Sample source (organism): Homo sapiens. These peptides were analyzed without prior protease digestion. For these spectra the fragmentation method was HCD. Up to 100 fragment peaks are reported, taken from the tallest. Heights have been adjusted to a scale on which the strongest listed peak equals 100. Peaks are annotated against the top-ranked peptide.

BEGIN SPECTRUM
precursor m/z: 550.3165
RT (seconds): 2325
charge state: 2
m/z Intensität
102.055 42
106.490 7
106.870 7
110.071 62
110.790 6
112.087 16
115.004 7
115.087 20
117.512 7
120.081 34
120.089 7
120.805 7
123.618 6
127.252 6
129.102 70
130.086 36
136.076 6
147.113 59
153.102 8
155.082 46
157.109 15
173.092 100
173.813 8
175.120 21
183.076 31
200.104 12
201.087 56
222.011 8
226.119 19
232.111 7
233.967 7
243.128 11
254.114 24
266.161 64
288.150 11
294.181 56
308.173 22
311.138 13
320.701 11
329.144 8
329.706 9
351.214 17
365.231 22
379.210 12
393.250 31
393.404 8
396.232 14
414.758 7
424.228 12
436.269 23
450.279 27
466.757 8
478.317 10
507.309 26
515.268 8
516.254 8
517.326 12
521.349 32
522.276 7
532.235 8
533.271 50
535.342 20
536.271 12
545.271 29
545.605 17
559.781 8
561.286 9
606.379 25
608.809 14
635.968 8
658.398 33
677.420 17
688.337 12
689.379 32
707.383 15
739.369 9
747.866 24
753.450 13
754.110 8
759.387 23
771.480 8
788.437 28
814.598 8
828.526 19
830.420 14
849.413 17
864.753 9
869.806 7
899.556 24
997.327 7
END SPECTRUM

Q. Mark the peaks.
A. a(1) (102.055); imm. H (110.071); imm. F (120.081); y(1)-H2O (129.102); y(1)-NH3 (130.086); y(1) (147.113); a(2) (173.092); b(2)-H2O (183.076); int. AAG (200.104); b(2) (201.087); b(3)-H2O (254.114); int. HK (266.161); y(2) (294.181); int. GLH (308.173); b(4)-H2O (311.138); b(4) (329.144); y(5)(2+) (329.706); int. HKV (365.231); int. AGLH (379.210); y(3) (393.250); y(7)(2+) (414.758); int. GLHK (436.269); y(8)(2+) (450.279); int. LHKV (478.317); y(4) (521.349); y(5) (658.398); b(7)-H2O (689.379); b(7) (707.383); y(6) (771.480); b(8)-H2O (788.437)

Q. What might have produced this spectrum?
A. EAAGLHKVFK
Certainty: firm

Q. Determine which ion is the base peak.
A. The peak at m/z 173.092 is assigned to a(2), which represents the first 2 residues (EA), charge 1+, minus CO.

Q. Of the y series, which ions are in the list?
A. y1, y2, y3, y4, y5, y6, y7 and y8.